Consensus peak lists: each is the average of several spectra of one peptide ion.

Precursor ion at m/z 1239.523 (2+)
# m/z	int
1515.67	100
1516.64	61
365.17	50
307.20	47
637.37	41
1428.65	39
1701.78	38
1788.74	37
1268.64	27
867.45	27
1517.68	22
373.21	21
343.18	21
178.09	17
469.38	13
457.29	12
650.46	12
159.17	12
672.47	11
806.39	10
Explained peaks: 1515.67 is y_12, 1516.64 is y_12 isotope, 307.20 is y_2, 637.37 is y_5, 1428.65 is y_11, 1701.78 is y_13, 1788.74 is y_14, 1268.64 is y_10, 159.17 is Imm-W, 672.47 is b_6-H2O
Best hit: VLGFC(+57.02)LSWSC(+57.02)C(+57.02)ELDNAVC(+57.02)C(+57.02)K (prob. 0.90)
PTMs: carbamidomethylation on C5, carbamidomethylation on C10, carbamidomethylation on C11, carbamidomethylation on C18 and carbamidomethylation on C19 | Calculated monoisotopic mass: 2477.0306 Da | Matched intensity: 67% | Backbone bonds with an ion: 7 of 19 | Residues whose order the peaks leave open: V1-L6, C11-N15, A16-C18, C19-K20

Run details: Taxon: Zea mays. For these spectra the fragmentation method was HCD. Fragment m/z values are accurate only to about 0.5.